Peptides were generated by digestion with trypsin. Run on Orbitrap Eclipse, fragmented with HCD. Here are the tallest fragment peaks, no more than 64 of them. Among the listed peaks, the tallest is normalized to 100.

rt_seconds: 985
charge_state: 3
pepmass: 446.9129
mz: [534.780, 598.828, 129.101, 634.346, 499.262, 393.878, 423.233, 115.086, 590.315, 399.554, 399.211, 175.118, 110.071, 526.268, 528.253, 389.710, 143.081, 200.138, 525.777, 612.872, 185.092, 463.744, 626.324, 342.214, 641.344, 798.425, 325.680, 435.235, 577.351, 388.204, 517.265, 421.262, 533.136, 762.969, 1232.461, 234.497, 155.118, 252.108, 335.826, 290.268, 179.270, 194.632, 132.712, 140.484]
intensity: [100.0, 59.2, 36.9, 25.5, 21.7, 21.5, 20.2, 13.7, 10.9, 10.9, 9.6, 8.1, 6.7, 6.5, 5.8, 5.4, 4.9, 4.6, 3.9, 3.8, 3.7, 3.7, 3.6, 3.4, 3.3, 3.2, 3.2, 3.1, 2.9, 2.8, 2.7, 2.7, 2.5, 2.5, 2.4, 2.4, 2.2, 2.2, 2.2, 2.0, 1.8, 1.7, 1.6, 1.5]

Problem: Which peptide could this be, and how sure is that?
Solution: AAKAARELEHSR
How sure: confident, 99%
Other candidates: none found

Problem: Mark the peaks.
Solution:
- 110.071: imm. H
- 115.086: a2+
- 143.081: b2+
- 175.118: y1+
- 200.138: internal AK
- 342.214: b4+
- 399.211: y3+
- 399.554: y10+++
- 423.233: y11+++
- 463.744: y7++
- 499.262: y8++
- 525.777: y9-H2O++
- 526.268: y9-NH3++
- 528.253: y4+
- 534.780: y9++
- 590.315: y10-NH3++
- 598.828: y10++
- 634.346: y11++